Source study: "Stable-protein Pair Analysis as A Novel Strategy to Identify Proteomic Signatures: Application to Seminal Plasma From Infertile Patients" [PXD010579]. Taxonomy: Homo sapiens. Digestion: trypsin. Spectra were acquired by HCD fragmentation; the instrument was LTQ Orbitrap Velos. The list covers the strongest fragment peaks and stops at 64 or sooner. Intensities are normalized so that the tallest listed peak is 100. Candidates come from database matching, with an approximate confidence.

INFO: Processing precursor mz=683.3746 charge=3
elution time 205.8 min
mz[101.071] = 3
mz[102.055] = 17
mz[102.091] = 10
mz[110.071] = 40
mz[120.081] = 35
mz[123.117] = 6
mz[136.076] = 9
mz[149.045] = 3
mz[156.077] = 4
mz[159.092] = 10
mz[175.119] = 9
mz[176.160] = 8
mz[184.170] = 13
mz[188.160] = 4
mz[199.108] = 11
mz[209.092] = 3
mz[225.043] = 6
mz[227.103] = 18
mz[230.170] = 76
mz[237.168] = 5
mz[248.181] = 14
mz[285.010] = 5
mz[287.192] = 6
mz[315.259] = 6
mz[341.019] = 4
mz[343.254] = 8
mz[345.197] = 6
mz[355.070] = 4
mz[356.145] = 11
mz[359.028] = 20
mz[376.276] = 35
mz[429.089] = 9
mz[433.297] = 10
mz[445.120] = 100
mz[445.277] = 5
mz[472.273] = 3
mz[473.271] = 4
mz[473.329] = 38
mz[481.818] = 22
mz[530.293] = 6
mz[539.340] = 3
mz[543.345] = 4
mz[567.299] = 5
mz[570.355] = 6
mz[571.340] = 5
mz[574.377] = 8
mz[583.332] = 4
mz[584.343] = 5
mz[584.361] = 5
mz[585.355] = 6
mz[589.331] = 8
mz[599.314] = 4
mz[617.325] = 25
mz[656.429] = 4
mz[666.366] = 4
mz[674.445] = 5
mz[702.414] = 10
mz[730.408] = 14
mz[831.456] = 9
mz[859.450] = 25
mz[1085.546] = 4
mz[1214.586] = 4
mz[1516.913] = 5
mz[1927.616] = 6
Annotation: y1 376.276 | y2 473.329 | y2++ 237.168 | y3 574.377 | b1 287.192 | b2 473.271 | b3 530.293 | b4 617.325 | b5 730.408 | b6 859.450 | b8 1085.546 | b9 1214.586 | b4-H2O 599.314 | a2 445.277 | a4 589.331 | a5 702.414 | a6 831.456 | int(EPE) 356.145 | imm. E 102.055 | imm. F 120.081 | imm. W 159.092 | tag ion 230.170
Suggested sequence: [TMT6plex]-GWGSIEPEEFLTPK[TMT6plex]
Match confidence: 99%
Modified residues: a TMT 6/10/11-plex tag on the N-terminus and a TMT 6/10/11-plex tag on K14
Molecular formula: C90[13C]8H148N18[15N]2O27
Calculated mass: 2047.1032 Da
Error: -0.6 ppm
Cleavages seen: 11 of 13
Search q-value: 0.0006
Species: Homo sapiens
Precursor neutral mass: 2047.102 Da